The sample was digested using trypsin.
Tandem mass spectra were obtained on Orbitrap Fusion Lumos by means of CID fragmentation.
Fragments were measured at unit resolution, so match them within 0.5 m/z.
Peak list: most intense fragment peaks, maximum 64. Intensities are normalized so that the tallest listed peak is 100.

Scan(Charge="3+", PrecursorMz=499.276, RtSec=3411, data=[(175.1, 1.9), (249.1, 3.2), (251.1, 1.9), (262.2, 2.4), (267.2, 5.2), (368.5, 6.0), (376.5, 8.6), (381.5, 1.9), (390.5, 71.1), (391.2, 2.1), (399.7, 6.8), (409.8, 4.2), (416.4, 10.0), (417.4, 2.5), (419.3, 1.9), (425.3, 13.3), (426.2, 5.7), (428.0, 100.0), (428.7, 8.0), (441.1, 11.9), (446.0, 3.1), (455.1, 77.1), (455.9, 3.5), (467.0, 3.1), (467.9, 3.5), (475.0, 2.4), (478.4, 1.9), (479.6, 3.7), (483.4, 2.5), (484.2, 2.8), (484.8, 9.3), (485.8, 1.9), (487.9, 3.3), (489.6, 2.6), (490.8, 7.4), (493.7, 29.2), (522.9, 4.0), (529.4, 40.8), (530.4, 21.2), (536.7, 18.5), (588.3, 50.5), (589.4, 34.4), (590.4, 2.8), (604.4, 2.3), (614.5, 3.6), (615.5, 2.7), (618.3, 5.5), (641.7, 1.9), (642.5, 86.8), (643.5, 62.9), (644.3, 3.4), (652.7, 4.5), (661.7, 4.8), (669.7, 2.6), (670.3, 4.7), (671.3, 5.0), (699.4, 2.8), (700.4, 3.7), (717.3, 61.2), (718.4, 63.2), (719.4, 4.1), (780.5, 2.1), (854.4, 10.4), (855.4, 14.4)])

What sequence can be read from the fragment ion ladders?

The precursor appears at m/z 499.276 with charge 3+; its neutral mass is 1494.806 Da.

y series, reading in from the C-terminus, initial value water plus a proton (19.018):
y2 262.2: +243.2 = possibly D + Q, or E + N, or G + W, or R + S (order not shown)
y3 425.3: +163.1 = Y
y4 588.3: +163.0 = Y
y5 717.3: +129.0 = E
y6 854.4: +137.1 = H
Last y ion to MH+: 641.4 = residues not identified by this step

b ladder, read from the N-terminal end, beginning with a proton (1.007):
b(n) 416.4: +415.4 = possibly W, or A + D, or E + G, or S + V, after taking off the terminal +229.16 (order not shown)
b(n) 529.4: +113.0 = L/I
b(n) 642.5: +113.1 = L/I

These steps get as far as <415.4>LLHEYY<243.2>, leaving the gaps open. I and L are not distinguished.

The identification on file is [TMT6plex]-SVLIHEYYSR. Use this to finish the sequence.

415.4 Da is [TMT6plex]-SV, whose residues add up to 415.263.
243.2 Da is SR, whose residues add up to 243.133.
The peptide's calculated mass is 1494.803 Da.

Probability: 99%
Marked peaks: [(262.2, "y2"), (425.3, "y3"), (588.3, "y4"), (717.3, "y5"), (854.4, "y6"), (428.0, "y6++"), (416.4, "b2"), (529.4, "b3"), (642.5, "b4"), (390.5, "b5++"), (455.1, "b6++"), (536.7, "b7++"), (699.4, "y5-H2O"), (700.4, "y5-NH3"), (493.7, "prec-H2O+++"), (417.4, "b2 M+1")]